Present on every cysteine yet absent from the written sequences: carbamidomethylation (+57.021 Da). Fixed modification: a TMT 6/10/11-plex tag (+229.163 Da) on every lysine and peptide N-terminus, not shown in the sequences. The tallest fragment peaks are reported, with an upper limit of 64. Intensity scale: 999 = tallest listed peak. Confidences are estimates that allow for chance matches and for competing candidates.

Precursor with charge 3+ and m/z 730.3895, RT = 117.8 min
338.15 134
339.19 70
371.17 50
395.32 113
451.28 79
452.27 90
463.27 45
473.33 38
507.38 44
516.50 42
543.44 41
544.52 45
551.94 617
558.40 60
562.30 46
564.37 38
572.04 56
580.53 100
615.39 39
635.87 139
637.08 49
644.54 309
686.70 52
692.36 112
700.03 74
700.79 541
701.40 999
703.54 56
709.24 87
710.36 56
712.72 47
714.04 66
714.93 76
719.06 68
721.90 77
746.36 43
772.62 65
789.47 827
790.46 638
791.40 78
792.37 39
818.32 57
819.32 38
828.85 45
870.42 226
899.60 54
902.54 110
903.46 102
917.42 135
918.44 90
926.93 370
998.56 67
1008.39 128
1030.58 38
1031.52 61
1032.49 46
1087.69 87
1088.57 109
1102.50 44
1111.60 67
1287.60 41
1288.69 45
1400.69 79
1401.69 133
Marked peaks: y2 (338.15) | y3 (451.28) | y4 (564.37) | y5 (692.36) | y6 (789.47) | y6 2+ (395.32) | y7 (902.54) | y7 2+ (452.27) | y8 (1030.58) | y9 (1087.69) | y9 2+ (544.52) | b6 (818.32) | b7 (917.42) | b8 (1031.52) | b9 (1102.50) | b9 2+ (551.94) | b11 (1287.60) | b11 2+ (644.54) | b12 (1400.69) | b12 2+ (700.79) | b15 2+ (870.42) | b16 2+ (926.93) | b17 2+ (1008.39) | b6 M+1 (819.32) | b7 M+1 (918.44) | b8 M+1 (1032.49)
Putative IDs:
* SNNGTDVNAGQIPQLLYR [99%]
Modified residues: only the fixed ones
Calculated mass: 2188.1439 Da
Precursor mass error: +1.2 ppm
Matched intensity: 53%
Backbone bonds with an ion: 12 of 17
Taxon: Homo sapiens
Neutral mass: 2188.147 Da
Order not fixed by the main ion series: S1-D6

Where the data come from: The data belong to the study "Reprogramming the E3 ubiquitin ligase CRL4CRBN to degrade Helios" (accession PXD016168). Material from Homo sapiens was analysed. Sample conditions: run type: fraction series; strain: Jurkat; material: cells; health: T-cell acute lymphoblastic leukemia cell line; time: 4 hours; tmt channels: vehicle (DMSO) x3, ALV1 1 µM, ALV2 1 µM; fraction: 1. The digest was prepared with trypsin. Which instrument and fragmentation? Orbitrap Fusion Lumos and CID. Expect fragment mass errors of up to 0.5 m/z.